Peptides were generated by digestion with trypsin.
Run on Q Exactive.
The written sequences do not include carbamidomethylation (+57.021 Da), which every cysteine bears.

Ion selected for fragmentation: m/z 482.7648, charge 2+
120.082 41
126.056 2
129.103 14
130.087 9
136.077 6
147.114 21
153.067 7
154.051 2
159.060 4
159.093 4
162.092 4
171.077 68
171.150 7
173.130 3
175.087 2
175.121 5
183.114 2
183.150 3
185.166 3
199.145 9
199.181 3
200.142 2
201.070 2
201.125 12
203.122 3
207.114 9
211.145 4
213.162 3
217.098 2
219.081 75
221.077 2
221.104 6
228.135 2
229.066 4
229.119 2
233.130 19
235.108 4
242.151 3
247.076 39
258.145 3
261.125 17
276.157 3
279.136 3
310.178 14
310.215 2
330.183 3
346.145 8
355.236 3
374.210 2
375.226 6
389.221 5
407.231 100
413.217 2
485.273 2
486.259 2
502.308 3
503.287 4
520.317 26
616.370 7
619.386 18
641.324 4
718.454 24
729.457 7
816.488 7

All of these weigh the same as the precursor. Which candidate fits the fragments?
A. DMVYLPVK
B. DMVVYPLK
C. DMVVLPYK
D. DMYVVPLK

C, that is, DMVVLPYK.

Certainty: very strong
Fragment ions: 129.103 -> y1-H2O, 130.087 -> y1-NH3, 136.077 -> immonium Y, 147.114 -> y1, 171.150 -> internal VV-CO, 183.150 -> internal LP-CO, 185.166 -> internal VL-CO, 199.145 -> internal VV, 211.145 -> internal LP, 213.162 -> internal VL, 219.081 -> a2, 229.066 -> b2-H2O, 233.130 -> internal PY-CO, 247.076 -> b2, 261.125 -> internal PY, 310.178 -> y2, 310.215 -> internal VLP, 346.145 -> b3, 374.210 -> internal LPY, 389.221 -> y3-H2O, 407.231 -> y3, 502.308 -> y4-H2O, 503.287 -> y4-NH3, 520.317 -> y4, 619.386 -> y5, 718.454 -> y6